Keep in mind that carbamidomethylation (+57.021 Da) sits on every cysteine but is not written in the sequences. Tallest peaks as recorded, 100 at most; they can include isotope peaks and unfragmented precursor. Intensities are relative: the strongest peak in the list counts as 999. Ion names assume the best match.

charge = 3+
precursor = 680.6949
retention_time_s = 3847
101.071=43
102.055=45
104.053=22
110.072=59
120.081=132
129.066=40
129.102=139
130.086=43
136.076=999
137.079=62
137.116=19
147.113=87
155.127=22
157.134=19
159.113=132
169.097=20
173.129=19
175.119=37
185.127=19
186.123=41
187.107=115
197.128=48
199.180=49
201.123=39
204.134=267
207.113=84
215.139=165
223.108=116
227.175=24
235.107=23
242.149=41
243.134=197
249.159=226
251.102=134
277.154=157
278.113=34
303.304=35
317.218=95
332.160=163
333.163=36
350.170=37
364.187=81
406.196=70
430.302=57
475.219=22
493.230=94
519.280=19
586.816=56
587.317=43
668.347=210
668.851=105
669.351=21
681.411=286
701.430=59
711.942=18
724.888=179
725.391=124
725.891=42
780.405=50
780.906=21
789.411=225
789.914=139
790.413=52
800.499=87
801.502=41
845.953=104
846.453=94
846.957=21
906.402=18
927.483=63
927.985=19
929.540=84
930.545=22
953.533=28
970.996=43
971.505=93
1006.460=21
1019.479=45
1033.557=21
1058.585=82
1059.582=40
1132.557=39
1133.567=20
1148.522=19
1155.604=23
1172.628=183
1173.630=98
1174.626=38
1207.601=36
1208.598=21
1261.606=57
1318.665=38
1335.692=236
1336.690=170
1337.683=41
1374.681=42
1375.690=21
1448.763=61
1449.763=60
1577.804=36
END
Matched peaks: 147.113 y1, 204.134 y2, 317.218 y3, 159.113 y3(2+), 430.302 y4, 701.430 y6, 800.499 y7, 929.540 y8, 1058.585 y9, 1172.628 y10, 586.816 y10(2+), 1335.692 y11, 668.347 y11(2+), 1448.763 y12, 724.888 y12(2+), 1577.804 y13, 789.411 y13(2+), 845.953 y14(2+), 927.483 y15(2+), 970.996 y16(2+), 187.107 b2, 350.170 b3, 129.102 y1-H2O, 130.086 y1-NH3, 186.123 y2-H2O, 1155.604 y10-NH3, 1318.665 y11-NH3, 780.405 y13-H2O(2+), 169.097 b2-H2O, 332.160 b3-H2O, 199.180 LL-CO internal, 215.139 LE-CO internal, 223.108 SY-CO internal, 227.175 LL internal, 243.134 LE internal, 249.159 YL-CO internal, 251.102 SY internal, 277.154 YL internal, 278.113 YN internal, 364.187 SYL internal, 406.196 YLE internal, 493.230 SYLE internal, 519.280 YLEI internal, 102.055 imm E, 136.076 imm Y, 137.079 imm Y 13C, 333.163 b3-H2O 13C, 587.317 y10(2+) 13C, 668.851 y11(2+) 13C, 669.351 y11(2+) 13C2, 725.391 y12(2+) 13C, 725.891 y12(2+) 13C2, 780.906 y13-H2O(2+) 13C, 789.914 y13(2+) 13C, 790.413 y13(2+) 13C2, 801.502 y7 13C, 846.453 y14(2+) 13C, 846.957 y14(2+) 13C2, 927.985 y15(2+) 13C, 930.545 y8 13C, 971.505 y16(2+) 13C, 1059.582 y9 13C, 1173.630 y10 13C, 1174.626 y10 13C2, 1336.690 y11 13C, 1337.683 y11 13C2, 1449.763 y12 13C
First choice: VSYLEIYNEEVRDLLGK (confidence 99%)
Mods: none; Molecular formula: C92H146N22O30; Monoisotopic mass: 2039.0575 Da; Share of listed intensity explained: 83%; Source protein: Kinesin-like protein KIF3A (KIF3A, Q9Y496); Protein positions: 147-163; Precursor neutral mass: 2039.063 Da

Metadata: The sample comes from Homo sapiens. Experimental condition: strain: HEK293; material: cells; extract: total proteome; method: SILAC labelling; fraction: 09. The proteins had been digested by trypsin. The experiment used HCD for fragmentation.